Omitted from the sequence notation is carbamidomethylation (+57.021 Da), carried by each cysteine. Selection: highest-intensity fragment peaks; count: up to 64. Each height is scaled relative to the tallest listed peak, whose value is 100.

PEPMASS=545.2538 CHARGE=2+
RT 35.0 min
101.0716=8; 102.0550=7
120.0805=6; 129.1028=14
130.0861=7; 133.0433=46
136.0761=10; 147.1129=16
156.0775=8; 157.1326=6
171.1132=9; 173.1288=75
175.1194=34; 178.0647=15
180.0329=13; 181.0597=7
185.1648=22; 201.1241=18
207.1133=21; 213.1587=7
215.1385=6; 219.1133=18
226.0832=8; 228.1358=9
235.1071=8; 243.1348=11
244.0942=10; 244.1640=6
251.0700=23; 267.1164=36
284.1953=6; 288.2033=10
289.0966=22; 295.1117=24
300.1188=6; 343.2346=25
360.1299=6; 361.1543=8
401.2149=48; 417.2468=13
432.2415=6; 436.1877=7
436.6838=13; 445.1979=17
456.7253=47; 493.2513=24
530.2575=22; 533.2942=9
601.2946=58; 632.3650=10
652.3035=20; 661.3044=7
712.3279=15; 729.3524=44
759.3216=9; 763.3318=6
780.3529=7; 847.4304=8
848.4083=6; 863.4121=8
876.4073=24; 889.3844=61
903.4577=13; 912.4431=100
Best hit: SLCQAEPER - 0.99
Modifications: only the fixed ones | Error: +0.9 ppm | Explained intensity: 40% | Protein's organism: Gallus gallus | Neutral mass: 1088.493 Da | Residues whose order the peaks leave open: S1-L2, P7-E8
Peak identities:
101.0716=8 [imm Q]; 102.0550=7 [imm E]
120.0805=6 [?]; 129.1028=14 [?]
130.0861=7 [?]; 133.0433=46 [imm C(cam)]
136.0761=10 [?]; 147.1129=16 [?]
156.0775=8 [?]; 157.1326=6 [?]
171.1132=9 [?]; 173.1288=75 [a2]
175.1194=34 [y1]; 178.0647=15 [?]
180.0329=13 [?]; 181.0597=7 [?]
185.1648=22 [?]; 201.1241=18 [b2]
207.1133=21 [?]; 213.1587=7 [?]
215.1385=6 [?]; 219.1133=18 [?]
226.0832=8 [?]; 228.1358=9 [?]
235.1071=8 [?]; 243.1348=11 [?]
244.0942=10 [?]; 244.1640=6 [?]
251.0700=23 [?]; 267.1164=36 [?]
284.1953=6 [?]; 288.2033=10 [?]
289.0966=22 [?]; 295.1117=24 [?]
300.1188=6 [?]; 343.2346=25 [?]
360.1299=6 [?]; 361.1543=8 [b3]
401.2149=48 [y3]; 417.2468=13 [?]
432.2415=6 [?]; 436.1877=7 [y7-18^2]
436.6838=13 [y7-17^2]; 445.1979=17 [y7^2]
456.7253=47 [?]; 493.2513=24 [?]
530.2575=22 [y4]; 533.2942=9 [?]
601.2946=58 [y5]; 632.3650=10 [?]
652.3035=20 [?]; 661.3044=7 [?]
712.3279=15 [y6-17]; 729.3524=44 [y6]
759.3216=9 [?]; 763.3318=6 [?]
780.3529=7 [?]; 847.4304=8 [?]
848.4083=6 [?]; 863.4121=8 [?]
876.4073=24 [?]; 889.3844=61 [y7]
903.4577=13 [?]; 912.4431=100 [?]

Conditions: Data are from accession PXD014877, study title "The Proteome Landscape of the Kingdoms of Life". Experimental condition: organism: Gallus gallus; fraction: high-pH fraction 7. Proteins were proteolysed with trypsin. For these measurements the instrument was Q Exactive and fragmentation was done by HCD.